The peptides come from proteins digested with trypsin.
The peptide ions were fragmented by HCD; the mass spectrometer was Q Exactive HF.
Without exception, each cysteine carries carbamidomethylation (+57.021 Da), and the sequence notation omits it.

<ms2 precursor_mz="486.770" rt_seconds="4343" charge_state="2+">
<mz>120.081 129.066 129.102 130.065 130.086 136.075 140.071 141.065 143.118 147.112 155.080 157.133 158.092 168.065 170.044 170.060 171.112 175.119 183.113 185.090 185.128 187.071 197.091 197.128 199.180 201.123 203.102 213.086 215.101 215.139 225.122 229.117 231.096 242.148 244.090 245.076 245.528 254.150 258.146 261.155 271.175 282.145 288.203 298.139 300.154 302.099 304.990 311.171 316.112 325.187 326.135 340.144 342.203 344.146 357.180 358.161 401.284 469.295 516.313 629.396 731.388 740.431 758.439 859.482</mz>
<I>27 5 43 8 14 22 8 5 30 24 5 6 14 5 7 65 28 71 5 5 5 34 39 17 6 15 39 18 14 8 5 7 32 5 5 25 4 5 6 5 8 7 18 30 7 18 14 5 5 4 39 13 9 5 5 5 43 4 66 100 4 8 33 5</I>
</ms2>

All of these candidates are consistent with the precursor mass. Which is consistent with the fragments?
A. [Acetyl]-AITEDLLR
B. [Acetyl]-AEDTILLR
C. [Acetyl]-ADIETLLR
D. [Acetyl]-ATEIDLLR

The answer is D.

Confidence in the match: near certain
Peak identities: y1 175.12; y2 288.20; y3 401.28; y4 516.31; y5 629.40; y6 758.44; y7 859.48; b2 215.10; b3 344.15; y1-NH3 158.09; y2-NH3 271.18; y6-H2O 740.43; b2-H2O 197.09; b3-H2O 326.14; int(ID-CO) 201.12; int(TE-CO) 203.10; int(TE-H2O) 213.09; int(ID) 229.12; int(TE) 231.10; int(IDL) 342.20; int(EID) 358.16